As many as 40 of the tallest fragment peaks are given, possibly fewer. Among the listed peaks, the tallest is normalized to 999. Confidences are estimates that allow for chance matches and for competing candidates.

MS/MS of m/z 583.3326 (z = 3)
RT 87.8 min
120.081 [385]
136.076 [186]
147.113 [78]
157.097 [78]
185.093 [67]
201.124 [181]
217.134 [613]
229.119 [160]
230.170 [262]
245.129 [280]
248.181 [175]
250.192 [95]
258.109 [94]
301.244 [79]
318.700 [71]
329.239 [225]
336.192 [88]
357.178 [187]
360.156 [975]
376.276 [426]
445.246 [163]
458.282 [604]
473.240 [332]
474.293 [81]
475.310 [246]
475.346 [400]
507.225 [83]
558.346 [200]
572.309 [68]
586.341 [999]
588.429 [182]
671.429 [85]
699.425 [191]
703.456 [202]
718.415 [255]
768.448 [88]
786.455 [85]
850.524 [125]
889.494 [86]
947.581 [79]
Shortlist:
* VEQISPFPFDLVK(+229.16) (very strong)
PTMs: a TMT 6/10/11-plex tag on K13 | Molecular formula: C81[13C]4H131N16[15N]O22 | Calculated monoisotopic mass: 1746.9759 Da | Intensity explained: 46% | Bond coverage: 8 of 12 | Protein: 2-oxoglutarate dehydrogenase, mitochondrial (Ogdh1, A8JNU6) | Taxon: Drosophila melanogaster | Neutral mass: 1746.976 Da | Residues whose order the peaks leave open: V1-E2, I4-F7
Assigned peaks: 120.08 imm(F), 201.12 a2, 229.12 b2, 230.17 cleaved tag, 357.18 b3, 360.16 int(PFD), 376.28 y1, 445.25 int(ISPF), 473.24 int(PFDL), 474.29 y6++, 475.35 y2, 507.23 int(FPFD), 572.31 int(PFDLV), 588.43 y3, 703.46 y4, 850.52 y5, 947.58 y6

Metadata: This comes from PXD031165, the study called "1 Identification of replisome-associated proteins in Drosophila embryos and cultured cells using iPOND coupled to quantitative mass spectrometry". Organism(s): Drosophila melanogaster. EdU pulse (about 10 min) or thymidine chase (30 min), formaldehyde fixation, click biotinylation, streptavidin capture; trypsin digestion, TMT10plex labelling, MudPIT LC-MS/MS on Exploris 480 (embryos) or Q Exactive HF (S2 cells), Proteome Discoverer search results. Conditions of this sample: extract: iPOND streptavidin pull-down of EdU-labelled nascent chromatin; multiplexed conditions: EdU pulse and thymidine chase replicates. Digestion enzyme: trypsin. The experiment used HCD for fragmentation.